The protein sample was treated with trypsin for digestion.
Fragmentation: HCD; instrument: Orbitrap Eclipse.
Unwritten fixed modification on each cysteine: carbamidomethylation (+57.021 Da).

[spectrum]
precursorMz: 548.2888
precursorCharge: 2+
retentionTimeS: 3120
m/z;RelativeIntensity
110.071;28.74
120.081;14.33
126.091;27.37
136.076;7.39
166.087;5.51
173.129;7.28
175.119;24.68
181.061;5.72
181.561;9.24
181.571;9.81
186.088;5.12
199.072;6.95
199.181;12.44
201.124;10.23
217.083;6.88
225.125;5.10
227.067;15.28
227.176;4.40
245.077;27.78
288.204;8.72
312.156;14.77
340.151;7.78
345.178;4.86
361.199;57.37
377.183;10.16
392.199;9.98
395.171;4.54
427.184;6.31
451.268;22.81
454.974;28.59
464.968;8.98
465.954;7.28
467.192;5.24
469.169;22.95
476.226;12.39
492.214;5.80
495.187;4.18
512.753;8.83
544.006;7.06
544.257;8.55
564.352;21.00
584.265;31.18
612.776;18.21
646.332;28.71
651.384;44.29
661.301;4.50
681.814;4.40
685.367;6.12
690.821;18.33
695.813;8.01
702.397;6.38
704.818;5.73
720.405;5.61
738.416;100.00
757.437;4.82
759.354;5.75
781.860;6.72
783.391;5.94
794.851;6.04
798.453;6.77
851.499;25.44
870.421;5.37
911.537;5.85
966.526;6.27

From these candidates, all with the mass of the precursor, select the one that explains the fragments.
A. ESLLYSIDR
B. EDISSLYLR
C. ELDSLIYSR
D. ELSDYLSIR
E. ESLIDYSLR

Option B. Counting the matched b and y ions gives 3 for A, 9 for B, 4 for C, 4 for D and 4 for E.

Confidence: very strong, 99%
What each peak is: 738.416 [y_6]; 361.199 [y_6-NH3^2]; 651.384 [y_5]; 245.077 [b_2]; 851.499 [y_7]; 175.119 [y_1]; 451.268 [y_3]; 564.352 [y_4]; 227.067 [b_2-H2O]; 201.124 [internal-IS]; 288.204 [y_2]; 340.151 [b_3-H2O]; 136.076 [immonium Y]; 173.129 [internal-IS-CO]; 217.083 [a_2]; 427.184 [b_4-H2O]; 966.526 [y_8]; 720.405 [y_6-H2O]